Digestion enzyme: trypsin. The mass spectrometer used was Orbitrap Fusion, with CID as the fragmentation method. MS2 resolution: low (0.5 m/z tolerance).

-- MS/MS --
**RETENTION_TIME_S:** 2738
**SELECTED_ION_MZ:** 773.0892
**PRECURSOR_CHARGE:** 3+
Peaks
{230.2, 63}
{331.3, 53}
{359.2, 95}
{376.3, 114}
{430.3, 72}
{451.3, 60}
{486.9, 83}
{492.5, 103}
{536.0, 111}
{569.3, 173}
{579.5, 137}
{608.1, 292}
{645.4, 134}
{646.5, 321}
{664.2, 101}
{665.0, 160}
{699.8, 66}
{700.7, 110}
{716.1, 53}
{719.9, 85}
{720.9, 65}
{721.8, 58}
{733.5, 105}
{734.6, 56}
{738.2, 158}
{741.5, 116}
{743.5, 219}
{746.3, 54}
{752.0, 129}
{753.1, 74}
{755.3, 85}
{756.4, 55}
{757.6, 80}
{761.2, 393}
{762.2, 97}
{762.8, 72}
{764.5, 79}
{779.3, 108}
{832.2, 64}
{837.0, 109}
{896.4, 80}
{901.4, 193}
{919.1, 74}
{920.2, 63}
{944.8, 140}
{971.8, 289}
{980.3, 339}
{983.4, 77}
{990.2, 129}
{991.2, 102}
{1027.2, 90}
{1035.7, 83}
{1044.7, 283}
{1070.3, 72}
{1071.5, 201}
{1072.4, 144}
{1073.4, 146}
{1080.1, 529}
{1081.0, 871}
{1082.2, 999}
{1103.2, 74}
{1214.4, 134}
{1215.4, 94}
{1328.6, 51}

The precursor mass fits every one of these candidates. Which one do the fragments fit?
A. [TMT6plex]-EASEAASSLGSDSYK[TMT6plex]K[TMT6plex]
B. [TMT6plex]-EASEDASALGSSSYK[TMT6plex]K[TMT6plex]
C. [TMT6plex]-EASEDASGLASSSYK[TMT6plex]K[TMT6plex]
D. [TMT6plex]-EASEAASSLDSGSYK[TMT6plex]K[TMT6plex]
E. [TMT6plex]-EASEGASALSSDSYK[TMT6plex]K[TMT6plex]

Choice B, [TMT6plex]-EASEDASALGSSSYK[TMT6plex]K[TMT6plex].

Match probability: 0.99
Matched peaks: a1 at 331.3, b1 or y1-NH3 at 359.2, y1 at 376.3, b2 at 430.3, b8-H2O++ at 486.9, y4++ at 492.5, y5++ at 536.0, y6++ at 579.5, b4 at 646.5, y8++ at 664.2, y9++ at 699.8, y2 at 733.5, y2 13C at 734.6, y10++ at 743.5, b5 at 761.2, b5 13C at 762.2, y11++ at 779.3, b6 at 832.2, y3 at 896.4, y13++ or b7-H2O at 901.4, y14++ at 944.8, y15++ at 980.3, y4 at 983.4, b8 at 990.2, b8 13C at 991.2, y7 at 1214.4, y7 13C at 1215.4